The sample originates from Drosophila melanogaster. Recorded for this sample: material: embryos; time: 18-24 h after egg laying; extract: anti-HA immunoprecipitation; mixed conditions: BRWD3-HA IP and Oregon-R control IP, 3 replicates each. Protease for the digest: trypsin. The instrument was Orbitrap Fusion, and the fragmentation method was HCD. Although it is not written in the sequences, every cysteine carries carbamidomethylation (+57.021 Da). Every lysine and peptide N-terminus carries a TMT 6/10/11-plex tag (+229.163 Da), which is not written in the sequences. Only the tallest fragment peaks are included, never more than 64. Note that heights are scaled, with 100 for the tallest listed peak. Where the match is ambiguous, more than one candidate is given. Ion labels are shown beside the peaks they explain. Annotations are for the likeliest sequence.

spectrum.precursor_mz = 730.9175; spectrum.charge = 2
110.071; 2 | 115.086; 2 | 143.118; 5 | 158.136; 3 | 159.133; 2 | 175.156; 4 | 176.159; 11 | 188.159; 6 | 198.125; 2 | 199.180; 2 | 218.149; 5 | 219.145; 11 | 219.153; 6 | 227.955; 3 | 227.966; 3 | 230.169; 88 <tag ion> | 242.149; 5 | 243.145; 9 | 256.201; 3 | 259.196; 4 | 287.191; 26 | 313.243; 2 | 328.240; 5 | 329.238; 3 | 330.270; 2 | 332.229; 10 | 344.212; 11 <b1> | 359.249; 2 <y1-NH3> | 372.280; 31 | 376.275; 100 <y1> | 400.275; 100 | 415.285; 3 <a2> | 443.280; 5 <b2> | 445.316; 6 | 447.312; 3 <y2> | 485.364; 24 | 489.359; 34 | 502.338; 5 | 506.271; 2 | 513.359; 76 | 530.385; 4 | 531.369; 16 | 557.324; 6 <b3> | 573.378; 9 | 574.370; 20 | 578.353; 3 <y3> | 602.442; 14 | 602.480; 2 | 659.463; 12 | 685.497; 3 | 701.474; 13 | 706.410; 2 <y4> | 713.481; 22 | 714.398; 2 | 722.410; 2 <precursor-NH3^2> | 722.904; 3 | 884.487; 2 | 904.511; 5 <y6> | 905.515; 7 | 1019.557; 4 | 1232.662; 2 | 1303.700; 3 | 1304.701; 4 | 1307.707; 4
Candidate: NVNPTQMAK (very strong)
Modifications: only the fixed ones
Theoretical neutral mass: 1459.8223 Da
Mass error: -1.3 ppm
Cleavages seen: 7 of 8